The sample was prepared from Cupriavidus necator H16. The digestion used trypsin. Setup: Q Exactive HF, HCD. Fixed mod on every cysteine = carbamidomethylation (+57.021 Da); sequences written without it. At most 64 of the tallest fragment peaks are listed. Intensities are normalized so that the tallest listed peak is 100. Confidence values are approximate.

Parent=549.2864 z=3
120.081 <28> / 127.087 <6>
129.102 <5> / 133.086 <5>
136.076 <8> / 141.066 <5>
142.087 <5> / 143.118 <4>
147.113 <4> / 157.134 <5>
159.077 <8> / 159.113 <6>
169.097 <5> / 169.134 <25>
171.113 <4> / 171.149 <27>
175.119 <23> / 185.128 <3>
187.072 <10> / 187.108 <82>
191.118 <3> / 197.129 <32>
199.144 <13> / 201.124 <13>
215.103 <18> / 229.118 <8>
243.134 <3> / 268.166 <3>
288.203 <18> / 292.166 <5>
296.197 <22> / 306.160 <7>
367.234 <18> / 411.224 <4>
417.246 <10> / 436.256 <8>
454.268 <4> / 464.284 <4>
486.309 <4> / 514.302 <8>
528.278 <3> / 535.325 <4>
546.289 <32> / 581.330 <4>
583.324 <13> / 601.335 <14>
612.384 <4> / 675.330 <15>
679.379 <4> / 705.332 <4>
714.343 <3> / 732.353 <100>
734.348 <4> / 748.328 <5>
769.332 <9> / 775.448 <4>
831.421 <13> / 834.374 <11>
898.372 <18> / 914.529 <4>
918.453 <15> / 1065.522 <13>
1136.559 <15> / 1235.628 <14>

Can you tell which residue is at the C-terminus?
Arginine, R.

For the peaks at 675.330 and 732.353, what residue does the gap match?
The spacing of 57.023 matches glycine (G), whose residue mass is 57.021.

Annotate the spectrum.
imm(F) (120.08), int. VA-CO (143.12), int. GE-CO (159.08), int. VP-CO (169.13), int. VA (171.11), int. VV-CO (171.15), y(1) (175.12), int. GE (187.07), a(2) (187.11), int. VP (197.13), int. VV (199.14), b(2) (215.10), int. EL (243.13), y(2) (288.20), int. VPV (296.20), int. PVVA (367.23), b(4) (411.22), y(3) (417.25), int. PVVAF (514.30), y(4)-H2O (528.28), y(4) (546.29), b(6) (581.33), int. PVVAFS (601.34), y(5) (675.33), y(6)-H2O (714.34), y(6) (732.35), y(7) (831.42), y(8) (918.45), y(9) (1065.52), y(10) (1136.56), y(11) (1235.63)

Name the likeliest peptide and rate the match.
DVPVVAFSVGEEELR
Posterior probability: 0.99
Not ruled out: none

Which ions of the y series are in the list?
y1, y2, y3, y4, y5, y6, y7, y8, y9, y10 and y11.

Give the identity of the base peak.
At m/z 732.353 the ion is y(6), which denotes the last 6 residues (GEEELR), charge 1+.